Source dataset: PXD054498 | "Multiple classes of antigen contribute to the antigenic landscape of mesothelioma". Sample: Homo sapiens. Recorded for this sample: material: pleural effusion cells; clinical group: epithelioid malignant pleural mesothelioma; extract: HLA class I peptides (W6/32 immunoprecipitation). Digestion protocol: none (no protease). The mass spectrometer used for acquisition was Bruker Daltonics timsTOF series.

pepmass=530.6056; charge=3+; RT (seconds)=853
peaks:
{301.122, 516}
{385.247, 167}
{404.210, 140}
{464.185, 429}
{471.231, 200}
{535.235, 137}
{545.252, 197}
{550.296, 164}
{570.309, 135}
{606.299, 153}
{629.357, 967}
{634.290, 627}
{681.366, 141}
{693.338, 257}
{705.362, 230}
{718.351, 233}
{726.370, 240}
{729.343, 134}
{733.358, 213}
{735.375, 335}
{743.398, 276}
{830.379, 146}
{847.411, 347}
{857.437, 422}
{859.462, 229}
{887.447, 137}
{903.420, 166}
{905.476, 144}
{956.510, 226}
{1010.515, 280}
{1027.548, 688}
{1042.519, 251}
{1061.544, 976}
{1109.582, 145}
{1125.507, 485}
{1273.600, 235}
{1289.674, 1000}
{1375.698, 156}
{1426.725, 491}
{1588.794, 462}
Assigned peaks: 404.210 is y3, 629.357 is y5, 743.398 is y6, 857.437 is y7, 956.510 is y8, 1027.548 is y9, 1289.674 is y11, 1426.725 is y12, 301.122 is b2, 464.185 is b3, 634.290 is b5, 733.358 is b6, 847.411 is b7, 726.370 is y6-NH3, 1010.515 is y9-NH3, 1109.582 is y10-NH3, 705.362 is y12-NH3(2+), 545.252 is b4-H2O, 830.379 is b7-NH3, 606.299 is a5, 385.247 is internal KKQ, 471.231 is internal HYVA
Peptide: YHYVAVNNPKKQE (99%)
Chemical formula: C72H108N20O21
Calculated monoisotopic mass: 1588.7998 Da
Mass error: -3.0 ppm
Intensity explained: 63%
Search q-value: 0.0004
Protein: Dolichyl-diphosphooligosaccharide--protein glycosyltransferase subunit 4 (OST4, P0C6T2)
Taxon: Homo sapiens
Residues the ladder does not order: P9-K10, K11-E13